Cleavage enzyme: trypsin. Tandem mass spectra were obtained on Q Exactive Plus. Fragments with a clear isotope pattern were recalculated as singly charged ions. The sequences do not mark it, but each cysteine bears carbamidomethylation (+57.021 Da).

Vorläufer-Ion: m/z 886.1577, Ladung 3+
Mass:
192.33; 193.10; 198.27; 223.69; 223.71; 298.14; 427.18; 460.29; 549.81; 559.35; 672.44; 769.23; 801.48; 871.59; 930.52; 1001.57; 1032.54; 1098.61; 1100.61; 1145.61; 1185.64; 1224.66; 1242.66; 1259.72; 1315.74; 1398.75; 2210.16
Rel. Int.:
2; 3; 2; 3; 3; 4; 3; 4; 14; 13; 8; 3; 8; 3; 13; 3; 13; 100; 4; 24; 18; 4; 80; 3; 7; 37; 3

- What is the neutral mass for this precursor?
  2655.451 Da, obtained as 3 × (m/z − 1.00728).

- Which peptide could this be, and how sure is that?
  {"VKADGISVDFILGVGSPAEEIVTIAR": "99%"}

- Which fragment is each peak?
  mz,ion
298.14,internal-PAE
460.29,y4
549.81,y10²⁺
559.35,y5
672.44,y6
801.48,y7
930.52,y8
1001.57,y9
1032.54,b10
1098.61,y10
1145.61,b11
1185.64,y11
1224.66,y12-H2O
1242.66,y12
1398.75,y14

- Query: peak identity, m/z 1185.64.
  m/z 1185.64 = y11; the last 11 residues (SPAEEIVTIAR), charge 1+.

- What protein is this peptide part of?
  Putative universal stress family protein (NVIE_003960, A0A060HCX3), residues 87 to 112.